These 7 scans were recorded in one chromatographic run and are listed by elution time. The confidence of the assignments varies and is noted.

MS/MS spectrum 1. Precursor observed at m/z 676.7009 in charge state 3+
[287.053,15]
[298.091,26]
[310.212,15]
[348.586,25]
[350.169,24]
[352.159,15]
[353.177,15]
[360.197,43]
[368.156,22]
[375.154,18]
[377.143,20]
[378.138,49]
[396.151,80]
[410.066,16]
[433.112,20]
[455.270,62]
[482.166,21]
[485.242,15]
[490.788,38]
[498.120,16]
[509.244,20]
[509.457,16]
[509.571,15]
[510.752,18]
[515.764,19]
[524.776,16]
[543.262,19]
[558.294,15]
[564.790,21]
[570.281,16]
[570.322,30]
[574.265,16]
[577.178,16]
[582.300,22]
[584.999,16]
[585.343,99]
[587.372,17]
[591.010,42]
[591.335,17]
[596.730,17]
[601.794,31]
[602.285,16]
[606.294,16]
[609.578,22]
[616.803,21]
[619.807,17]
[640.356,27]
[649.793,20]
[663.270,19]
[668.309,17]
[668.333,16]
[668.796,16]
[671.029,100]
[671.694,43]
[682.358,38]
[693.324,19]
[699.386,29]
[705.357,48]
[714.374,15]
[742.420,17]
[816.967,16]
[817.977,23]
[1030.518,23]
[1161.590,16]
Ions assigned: {"360.197": "y3", "585.343": "y5", "699.386": "y6", "455.270": "y8²⁺", "490.788": "y9²⁺", "816.967": "y15²⁺", "396.151": "b3", "705.357": "b6", "353.177": "b6²⁺", "524.776": "b9²⁺", "682.358": "y6-NH3", "378.138": "b3-H2O", "574.265": "b5-H2O", "1030.518": "b9-H2O", "515.764": "b9-H2O²⁺", "368.156": "a3", "671.029": "p-NH3³⁺", "310.212": "internal-PVL"}
Interpretation: EEHPVLLTEAPLNPKANR
P(correct): 0.90
Elemental formula: C89H146N26O28 | Calculated mass: 2027.0800 Da | Bonds covered: 7 of 17 | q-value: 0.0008 | Order not fixed by the main ion series: E1-H3, P4-L6, L7-E9, P11-L12, P14-K15, A16-R18

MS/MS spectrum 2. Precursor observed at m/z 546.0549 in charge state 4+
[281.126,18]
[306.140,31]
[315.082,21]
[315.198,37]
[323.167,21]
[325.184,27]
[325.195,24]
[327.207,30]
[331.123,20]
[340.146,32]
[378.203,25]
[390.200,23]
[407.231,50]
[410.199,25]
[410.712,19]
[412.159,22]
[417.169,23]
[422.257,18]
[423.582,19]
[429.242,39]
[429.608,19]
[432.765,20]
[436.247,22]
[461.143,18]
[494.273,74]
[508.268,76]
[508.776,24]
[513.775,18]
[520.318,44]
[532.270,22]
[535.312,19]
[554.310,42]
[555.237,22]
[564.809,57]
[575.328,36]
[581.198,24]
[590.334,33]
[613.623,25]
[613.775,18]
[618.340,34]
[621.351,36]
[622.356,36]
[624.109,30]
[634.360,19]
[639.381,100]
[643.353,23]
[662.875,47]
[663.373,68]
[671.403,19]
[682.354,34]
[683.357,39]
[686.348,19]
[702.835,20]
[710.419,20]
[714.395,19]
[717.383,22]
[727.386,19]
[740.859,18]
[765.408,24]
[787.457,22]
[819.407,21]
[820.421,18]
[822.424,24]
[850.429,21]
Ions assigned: {"315.198": "y3", "429.242": "y4", "639.381": "y6", "710.419": "y7", "682.354": "b6", "819.407": "b7", "508.268": "b9²⁺", "564.809": "b10²⁺", "621.351": "b11²⁺", "622.356": "y6-NH3", "822.424": "y8-NH3", "575.328": "y11-NH3²⁺", "662.875": "b12-H2O²⁺", "727.386": "b13-H2O²⁺", "325.184": "internal-PLN", "663.373": "b12-H2O²⁺+i"}
Interpretation: RVAPEEHPVLLTEAPLNPKA
P(correct): 0.90
Elemental formula: C98H161N27O29 | Calculated mass: 2180.1954 Da | Bonds covered: 9 of 19 | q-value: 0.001 | Order not fixed by the main ion series: R1-E6, P8-V9, T12-E13, P15-L16, P18-A20

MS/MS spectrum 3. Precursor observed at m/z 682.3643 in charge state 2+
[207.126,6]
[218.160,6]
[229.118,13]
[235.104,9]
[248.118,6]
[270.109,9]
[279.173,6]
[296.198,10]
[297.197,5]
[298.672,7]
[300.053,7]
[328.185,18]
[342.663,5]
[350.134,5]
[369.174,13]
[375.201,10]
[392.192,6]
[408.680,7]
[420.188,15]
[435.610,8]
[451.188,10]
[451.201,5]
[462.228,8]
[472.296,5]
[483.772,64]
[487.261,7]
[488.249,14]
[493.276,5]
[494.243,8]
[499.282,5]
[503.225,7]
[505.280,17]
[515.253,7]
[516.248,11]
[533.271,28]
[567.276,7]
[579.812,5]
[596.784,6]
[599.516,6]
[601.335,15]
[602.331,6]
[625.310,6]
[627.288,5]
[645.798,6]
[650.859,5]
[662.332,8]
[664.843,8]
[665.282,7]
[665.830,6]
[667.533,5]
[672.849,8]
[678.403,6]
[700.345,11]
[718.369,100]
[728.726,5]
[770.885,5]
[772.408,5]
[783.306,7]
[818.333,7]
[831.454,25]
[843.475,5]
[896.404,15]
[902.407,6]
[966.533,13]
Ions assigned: {"718.369": "y8", "831.454": "y9", "420.188": "b4", "533.271": "b5", "515.253": "b5-H2O", "516.248": "b5-NH3", "392.192": "a4", "505.280": "a5", "375.201": "internal-FNI"}
Interpretation: ASFNIIPSSTGAAK
P(correct): 0.60

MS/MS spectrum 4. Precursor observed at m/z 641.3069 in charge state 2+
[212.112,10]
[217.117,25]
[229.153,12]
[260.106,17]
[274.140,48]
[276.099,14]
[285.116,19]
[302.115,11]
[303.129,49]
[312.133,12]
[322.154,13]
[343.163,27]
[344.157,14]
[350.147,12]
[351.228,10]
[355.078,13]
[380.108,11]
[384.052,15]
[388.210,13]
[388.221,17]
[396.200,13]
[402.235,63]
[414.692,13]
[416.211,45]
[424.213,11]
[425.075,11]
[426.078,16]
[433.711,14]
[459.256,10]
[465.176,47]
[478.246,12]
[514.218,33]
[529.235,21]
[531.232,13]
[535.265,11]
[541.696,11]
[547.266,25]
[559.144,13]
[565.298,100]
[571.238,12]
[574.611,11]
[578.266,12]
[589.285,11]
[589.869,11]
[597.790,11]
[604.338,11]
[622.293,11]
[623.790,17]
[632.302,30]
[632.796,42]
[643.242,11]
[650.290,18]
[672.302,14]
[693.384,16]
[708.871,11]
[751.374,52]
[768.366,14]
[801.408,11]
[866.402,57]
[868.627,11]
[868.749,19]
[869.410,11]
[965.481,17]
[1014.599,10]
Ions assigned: {"217.117": "y2", "274.140": "y3", "402.235": "y4", "565.298": "y5", "751.374": "y6", "866.402": "y7", "433.711": "y7²⁺", "547.266": "y9²⁺", "597.790": "y10²⁺", "303.129": "b3", "416.211": "b4", "531.232": "b5", "589.285": "y10-NH3²⁺", "285.116": "b3-H2O", "514.218": "b5-NH3", "388.221": "a4", "632.302": "p-H2O²⁺", "632.796": "p-NH3²⁺", "302.115": "internal-DW", "322.154": "internal-WY-CO", "350.147": "internal-WY", "465.176": "internal-DWY", "478.246": "internal-WYK", "529.235": "internal-NLDW", "535.265": "internal-WYKG"}
Interpretation: STNLDWYKGPT
P(correct): 0.99
Elemental formula: C58H84N14O19 | Calculated mass: 1280.6037 Da | Bonds covered: 9 of 10 | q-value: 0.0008 | Order not fixed by the main ion series: P10-T11

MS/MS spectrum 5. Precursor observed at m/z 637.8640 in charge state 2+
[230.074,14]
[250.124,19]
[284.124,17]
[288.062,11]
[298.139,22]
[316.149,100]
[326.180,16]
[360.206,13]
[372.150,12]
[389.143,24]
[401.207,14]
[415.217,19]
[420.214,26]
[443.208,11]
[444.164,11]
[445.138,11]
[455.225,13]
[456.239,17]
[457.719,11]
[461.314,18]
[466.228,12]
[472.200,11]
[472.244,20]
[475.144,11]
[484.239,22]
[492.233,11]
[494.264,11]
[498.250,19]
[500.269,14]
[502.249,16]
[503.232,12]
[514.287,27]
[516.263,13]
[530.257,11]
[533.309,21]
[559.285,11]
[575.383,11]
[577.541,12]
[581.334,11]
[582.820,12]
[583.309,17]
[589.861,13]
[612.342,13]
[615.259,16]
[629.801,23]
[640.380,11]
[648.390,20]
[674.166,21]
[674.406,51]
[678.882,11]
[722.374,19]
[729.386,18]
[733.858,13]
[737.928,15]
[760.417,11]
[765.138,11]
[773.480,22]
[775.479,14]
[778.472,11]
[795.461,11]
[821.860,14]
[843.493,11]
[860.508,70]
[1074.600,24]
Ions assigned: {"674.406": "y6", "773.480": "y7", "860.508": "y8", "1074.600": "y10", "316.149": "b3", "415.217": "b4", "502.249": "b5", "298.139": "b3-H2O", "484.239": "b5-H2O", "583.309": "b6-H2O"}
Interpretation: TVDVSVVDLTVK
P(correct): 0.90
Elemental formula: C56H99N13O20 | Calculated mass: 1273.7129 Da | Bonds covered: 5 of 11 | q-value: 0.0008 | Protein: Glyceraldehyde-3-phosphate dehydrogenase (GAPDH, A0A3Q7K878) | Order not fixed by the main ion series: T1-V2, V7-K12

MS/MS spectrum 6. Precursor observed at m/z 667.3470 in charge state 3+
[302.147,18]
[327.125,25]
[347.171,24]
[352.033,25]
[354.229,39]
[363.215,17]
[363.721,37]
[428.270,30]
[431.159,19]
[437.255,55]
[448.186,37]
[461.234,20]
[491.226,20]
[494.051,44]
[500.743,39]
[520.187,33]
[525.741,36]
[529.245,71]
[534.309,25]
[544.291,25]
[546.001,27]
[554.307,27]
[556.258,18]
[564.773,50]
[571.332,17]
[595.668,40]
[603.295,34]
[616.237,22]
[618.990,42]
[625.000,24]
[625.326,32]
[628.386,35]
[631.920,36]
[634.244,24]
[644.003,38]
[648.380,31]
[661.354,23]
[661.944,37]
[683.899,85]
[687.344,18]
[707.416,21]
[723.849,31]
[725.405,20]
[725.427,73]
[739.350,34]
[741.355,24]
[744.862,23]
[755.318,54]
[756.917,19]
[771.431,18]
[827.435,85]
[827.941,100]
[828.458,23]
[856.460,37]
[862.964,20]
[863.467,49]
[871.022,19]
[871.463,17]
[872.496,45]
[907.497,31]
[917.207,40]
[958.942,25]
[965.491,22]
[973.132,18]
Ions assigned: {"725.427": "y7", "363.215": "y7²⁺", "872.496": "y8", "648.380": "y12²⁺", "683.899": "y13²⁺", "827.435": "y16²⁺", "347.171": "b4", "634.244": "b7", "564.773": "b12²⁺", "707.416": "y7-H2O", "616.237": "b7-H2O", "556.258": "b12-NH3²⁺", "571.332": "internal-PRAVF", "827.941": "y16²⁺+i"}
Interpretation: AGFAGDDAPRAVFPSIVGRP
P(correct): 0.90
Elemental formula: C90H138N26O26 | Calculated mass: 1999.0276 Da | Bonds covered: 5 of 19 | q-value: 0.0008 | Order not fixed by the main ion series: A1-A4, G5-D7, P9-V12, P14-P20

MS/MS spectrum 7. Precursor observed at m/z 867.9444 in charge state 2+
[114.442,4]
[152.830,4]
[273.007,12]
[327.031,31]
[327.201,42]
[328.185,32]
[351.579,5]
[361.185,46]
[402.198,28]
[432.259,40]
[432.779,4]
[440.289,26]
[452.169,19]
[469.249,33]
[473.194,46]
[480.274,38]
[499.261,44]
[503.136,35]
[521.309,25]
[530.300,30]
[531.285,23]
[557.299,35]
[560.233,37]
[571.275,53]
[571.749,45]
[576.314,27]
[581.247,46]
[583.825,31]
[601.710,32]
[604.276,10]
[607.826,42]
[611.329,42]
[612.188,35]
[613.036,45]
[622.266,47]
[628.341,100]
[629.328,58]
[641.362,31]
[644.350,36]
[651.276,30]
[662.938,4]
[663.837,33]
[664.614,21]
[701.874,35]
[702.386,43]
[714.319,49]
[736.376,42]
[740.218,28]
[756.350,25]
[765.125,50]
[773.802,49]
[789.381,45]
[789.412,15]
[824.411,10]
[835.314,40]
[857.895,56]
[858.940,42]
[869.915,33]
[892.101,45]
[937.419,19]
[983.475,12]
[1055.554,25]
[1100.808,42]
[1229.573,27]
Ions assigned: {"361.185": "y3", "531.285": "y5", "628.341": "y6", "327.201": "b3", "440.289": "b4", "641.362": "b7", "858.940": "p-H2O²⁺"}
Interpretation: NIVLSGGSTMFPGIADR
P(correct): 0.55

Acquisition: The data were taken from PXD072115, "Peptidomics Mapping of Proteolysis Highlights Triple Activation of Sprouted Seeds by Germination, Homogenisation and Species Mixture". The study examines how germination, homogenisation of sprouts and co-incubation of homogenates from different species enhance proteolysis of seed proteins. Peptides released from chickpea, lentil, mung bean and broccoli were profiled in soaked seeds, sprouted seeds, and homogenised sprouts incubated alone or mixed with other species. What were the spectra measured on? timsTOF Pro.